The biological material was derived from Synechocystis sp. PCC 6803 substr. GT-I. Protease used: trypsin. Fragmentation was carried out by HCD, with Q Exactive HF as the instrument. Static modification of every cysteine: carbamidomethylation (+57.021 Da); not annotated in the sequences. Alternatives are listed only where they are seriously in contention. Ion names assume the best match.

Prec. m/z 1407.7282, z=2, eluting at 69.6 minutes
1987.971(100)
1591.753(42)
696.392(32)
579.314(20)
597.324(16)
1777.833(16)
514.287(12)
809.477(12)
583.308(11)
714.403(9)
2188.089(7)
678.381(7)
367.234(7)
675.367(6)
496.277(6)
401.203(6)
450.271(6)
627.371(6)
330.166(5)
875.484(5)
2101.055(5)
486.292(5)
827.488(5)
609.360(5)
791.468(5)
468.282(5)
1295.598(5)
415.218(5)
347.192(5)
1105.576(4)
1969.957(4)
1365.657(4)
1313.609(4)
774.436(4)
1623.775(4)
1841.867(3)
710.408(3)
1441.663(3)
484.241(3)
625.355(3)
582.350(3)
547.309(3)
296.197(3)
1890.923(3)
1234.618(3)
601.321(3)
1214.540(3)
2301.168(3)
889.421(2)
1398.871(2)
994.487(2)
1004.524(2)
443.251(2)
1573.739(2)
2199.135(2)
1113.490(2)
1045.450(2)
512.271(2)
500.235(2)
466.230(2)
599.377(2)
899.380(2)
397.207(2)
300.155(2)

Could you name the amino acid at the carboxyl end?
Lysine, written K.

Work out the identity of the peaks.
y3 (347.192) | y5 (547.309) | y6 (675.367) | y7 (774.436) | y8 (875.484) | y9 (1004.524) | y10 (1105.576) | y11 (1234.618) | y12 (1365.657) | y14 (1591.753) | y15 (1777.833) | y15(2+) (889.421) | y16 (1890.923) | y17 (1987.971) | y17(2+) (994.487) | y18 (2101.055) | y19 (2188.089) | y20 (2301.168) | b4 (415.218) | b5 (514.287) | b6 (627.371) | b7 (714.403) | b8 (827.488) | y3-17 (330.166) | y14-18 (1573.739) | y17-18 (1969.957) | b4-18 (397.207) | b5-18 (496.277) | b6-18 (609.360) | b7-18 (696.392) | b8-18 (809.477) | a5 (486.292) | a6 (599.377) | int VAE (300.155) | int ATEV (401.203) | int TEVL (443.251)

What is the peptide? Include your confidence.
LATEVLSLPIWPEMETETVQTVAEK (prob. 99%)

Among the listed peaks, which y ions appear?
y3, y5, y6, y7, y8, y9, y10, y11, y12, y14, y15, y16, y17, y18, y19 and y20.